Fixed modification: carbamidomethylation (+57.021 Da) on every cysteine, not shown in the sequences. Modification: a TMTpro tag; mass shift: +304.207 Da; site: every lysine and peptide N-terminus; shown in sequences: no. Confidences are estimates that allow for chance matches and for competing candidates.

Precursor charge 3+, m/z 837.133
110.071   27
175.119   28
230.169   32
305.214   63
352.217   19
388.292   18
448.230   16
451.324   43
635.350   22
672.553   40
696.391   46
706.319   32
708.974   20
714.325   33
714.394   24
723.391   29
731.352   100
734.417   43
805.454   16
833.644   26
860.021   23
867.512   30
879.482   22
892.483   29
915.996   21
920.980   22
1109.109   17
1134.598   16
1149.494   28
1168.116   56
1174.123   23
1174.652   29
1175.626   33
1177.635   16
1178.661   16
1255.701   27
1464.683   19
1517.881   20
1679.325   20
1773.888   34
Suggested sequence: CGLVASNLNLKPGECLR - 90%
Modifications: only the fixed ones
Molecular formula: C95[13C]14H187N27[15N]4O31S2
Intensity explained: 32%
Backbone bonds with an ion: 7 of 16
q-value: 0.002
Protein: Galectin-1 (LGALS1, P09382)
Taxon: Homo sapiens
Neutral mass: 2508.377 Da
Termini: one end was not made by the enzyme
Assignments: {"731.352": "y6", "305.214": "cleaved tag", "734.417": "b4", "714.325": "y6-NH3", "892.483": "b6", "175.119": "y1", "879.482": "y13-H2O++", "635.350": "b3", "448.230": "y3", "805.454": "b5"}

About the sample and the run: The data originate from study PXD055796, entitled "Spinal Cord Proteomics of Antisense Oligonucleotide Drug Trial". The sample derives from Homo sapiens. Sample details: run type: fraction series; material: spinal cord tissue; extract: high-pH reversed-phase peptide fraction; fraction: 24. The protein sample was treated with trypsin for digestion. Instrument: Orbitrap Astral (fragmentation by HCD).